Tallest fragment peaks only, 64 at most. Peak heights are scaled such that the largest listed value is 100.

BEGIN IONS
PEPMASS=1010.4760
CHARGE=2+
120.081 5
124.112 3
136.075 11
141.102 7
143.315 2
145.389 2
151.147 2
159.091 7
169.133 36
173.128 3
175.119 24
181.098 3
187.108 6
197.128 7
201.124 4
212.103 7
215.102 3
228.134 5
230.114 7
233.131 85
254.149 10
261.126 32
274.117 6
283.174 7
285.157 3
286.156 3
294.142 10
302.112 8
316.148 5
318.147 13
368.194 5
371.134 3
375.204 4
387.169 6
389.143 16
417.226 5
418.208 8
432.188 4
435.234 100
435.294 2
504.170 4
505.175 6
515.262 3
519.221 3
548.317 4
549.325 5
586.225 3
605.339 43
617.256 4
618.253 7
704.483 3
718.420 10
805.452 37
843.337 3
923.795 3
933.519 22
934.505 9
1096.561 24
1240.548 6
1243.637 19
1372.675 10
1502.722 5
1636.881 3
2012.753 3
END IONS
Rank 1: M(ox)IGNSEEFYQSLGLPYR [99%]
Calculated monoisotopic mass: 2018.9408 Da | Backbone bonds with an ion: 14 of 16 | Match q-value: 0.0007 | Protein match: serine--tRNA ligase (DASC09_045240, A0AAV5QRX1) | Residues: 319-335 | Observed mass: 2018.937 Da | Residues whose order the peaks leave open: M1-I2, P15-Y16
Annotation:
435.23 → y3
233.13 → a2
605.34 → y5
805.45 → y7
261.13 → b2
1096.56 → y9
175.12 → y1
933.52 → y8
1243.64 → y10
318.15 → b3
136.08 → imm. Y
718.42 → y6
1372.68 → y11
254.15 → b3-CH4SO
418.21 → y3-NH3
197.13 → b2-CH4SO
417.23 → y3-H2O
368.19 → b4-CH4SO
120.08 → imm. F
432.19 → b4
548.32 → y4
201.12 → internal-SL
173.13 → internal-SL-CO
519.22 → b5
285.16 → internal-IGN

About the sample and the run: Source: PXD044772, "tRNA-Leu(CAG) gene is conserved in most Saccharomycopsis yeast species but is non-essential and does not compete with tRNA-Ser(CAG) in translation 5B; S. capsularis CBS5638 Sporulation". The sample was sourced from Saccharomycopsis capsularis. The study asks whether the conserved tRNA-Leu(CAG) gene in Saccharomycopsis yeasts causes CUG codons to be read as leucine as well as serine, especially during meiosis and sporulation. This dataset holds label-free proteomics of sporulating Saccharomycopsis capsularis CBS5638 cultures, processed either as column-fractionated peptides or as whole cell lysates. The aim is to detect which amino acid is found at CUG codon sites. Experimental condition: strain: CBS5638; material: cells; treatment: sporulation; time: 24 days; medium: YM agar. enzyme=trypsin. Measured on Q Exactive. Multiply charged fragments may be listed at their singly charged m/z, since the data were charge-deconvoluted.